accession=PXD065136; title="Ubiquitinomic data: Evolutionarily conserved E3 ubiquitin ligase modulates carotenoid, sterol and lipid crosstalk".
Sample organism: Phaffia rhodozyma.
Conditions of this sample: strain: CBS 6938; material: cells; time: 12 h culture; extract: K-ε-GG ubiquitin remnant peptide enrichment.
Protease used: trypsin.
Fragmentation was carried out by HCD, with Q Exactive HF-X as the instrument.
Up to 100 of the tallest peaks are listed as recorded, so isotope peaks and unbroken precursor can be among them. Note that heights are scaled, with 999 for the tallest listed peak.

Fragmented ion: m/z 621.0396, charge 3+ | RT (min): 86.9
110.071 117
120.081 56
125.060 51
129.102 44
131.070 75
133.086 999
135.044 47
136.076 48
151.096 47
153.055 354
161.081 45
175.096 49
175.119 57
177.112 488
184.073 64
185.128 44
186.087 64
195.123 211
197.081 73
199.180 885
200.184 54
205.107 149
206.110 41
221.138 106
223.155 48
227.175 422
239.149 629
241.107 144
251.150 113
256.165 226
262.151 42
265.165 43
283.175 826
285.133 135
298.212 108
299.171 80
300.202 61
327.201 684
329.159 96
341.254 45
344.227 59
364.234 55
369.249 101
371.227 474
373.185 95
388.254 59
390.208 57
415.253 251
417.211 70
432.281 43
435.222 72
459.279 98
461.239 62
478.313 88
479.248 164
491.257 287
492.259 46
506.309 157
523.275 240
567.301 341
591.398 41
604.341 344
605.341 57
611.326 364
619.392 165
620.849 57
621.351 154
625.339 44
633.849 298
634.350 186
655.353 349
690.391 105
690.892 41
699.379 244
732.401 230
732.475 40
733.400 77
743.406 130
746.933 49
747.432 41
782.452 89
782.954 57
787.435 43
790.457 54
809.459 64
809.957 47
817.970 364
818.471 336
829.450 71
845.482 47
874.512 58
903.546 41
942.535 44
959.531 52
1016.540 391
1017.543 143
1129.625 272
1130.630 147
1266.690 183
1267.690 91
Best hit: LLAALLHLGNIQITQSR, 99%
Monoisotopic mass: 1860.0945 Da | Share of listed intensity explained: 40% | Backbone bonds with an ion: 16 of 16 | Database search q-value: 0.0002 | Observed mass: 1860.097 Da
Matched peaks: 110.07 = imm H | 175.12 = y1 | 199.18 = a2 | 200.18 = a2 13C | 227.18 = b2 | 256.17 = int LAA | 262.15 = y2 | 298.21 = b3 | 341.25 = a4 | 364.23 = int LLH | 369.25 = b4 | 373.19 = y3-NH3 | 390.21 = y3 | 491.26 = y4 | 492.26 = y4 13C | 604.34 = y5 | 605.34 = y5 13C | 625.34 = y11-NH3++ | 633.85 = y11++ | 634.35 = y11++ 13C | 690.39 = y12++ | 690.89 = y12++ 13C | 732.40 = y6 | 732.48 = b7 | 733.40 = y6 13C | 746.93 = y13++ | 747.43 = y13++ 13C | 782.45 = y14++ | 782.95 = y14++ 13C | 809.46 = y15-NH3++ | 809.96 = y15-NH3++ 13C | 817.97 = y15++ | 818.47 = y15++ 13C | 845.48 = y7 | 874.51 = y16++ | 959.53 = y8 | 1016.54 = y9 | 1017.54 = y9 13C | 1129.63 = y10 | 1130.63 = y10 13C | 1266.69 = y11 | 1267.69 = y11 13C